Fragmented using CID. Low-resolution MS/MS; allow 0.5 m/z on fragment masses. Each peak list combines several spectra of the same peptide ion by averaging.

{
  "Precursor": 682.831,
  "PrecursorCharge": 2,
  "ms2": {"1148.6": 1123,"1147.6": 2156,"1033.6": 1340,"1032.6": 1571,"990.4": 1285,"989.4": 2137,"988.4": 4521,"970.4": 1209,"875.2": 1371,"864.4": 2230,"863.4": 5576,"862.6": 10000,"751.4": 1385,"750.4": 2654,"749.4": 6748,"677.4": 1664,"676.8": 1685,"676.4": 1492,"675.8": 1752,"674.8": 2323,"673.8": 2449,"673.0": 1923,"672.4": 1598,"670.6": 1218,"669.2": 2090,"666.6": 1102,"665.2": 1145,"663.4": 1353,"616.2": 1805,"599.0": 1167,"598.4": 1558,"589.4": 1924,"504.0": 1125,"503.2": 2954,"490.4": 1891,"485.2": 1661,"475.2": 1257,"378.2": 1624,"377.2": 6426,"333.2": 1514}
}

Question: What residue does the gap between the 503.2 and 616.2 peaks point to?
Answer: With a residue mass of 113.1, leucine or isoleucine (L/I) matches the gap of 113.0.

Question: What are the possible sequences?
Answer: {"GC[+57.0215]DGILC[+57.0215]VLTEK": "firm, 99%"}

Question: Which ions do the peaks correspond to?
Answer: 333.2 b3, 377.2 y3, 378.2 y3 iso1, 475.2 a5, 485.2 b5-H2O, 490.4 y4, 503.2 b5, 589.4 y5, 616.2 b6, 673.8 prec-H2O++, 749.4 y6, 750.4 y6 iso1, 862.6 y7, 863.4 y7 iso1, 970.4 b9-H2O, 988.4 b9, 989.4 b9 iso1, 1032.6 y9, 1147.6 y10, 1148.6 y10 iso1

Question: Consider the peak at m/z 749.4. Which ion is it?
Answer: mz=749.4; ion=y6; description=the last 6 residues (CVLTEK), charge 1+

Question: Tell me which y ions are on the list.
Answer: y3, y4, y5, y6, y7, y9 and y10.

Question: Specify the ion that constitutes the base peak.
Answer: m/z 862.6 represents y7, namely the last 7 residues (LCVLTEK), charge 1+.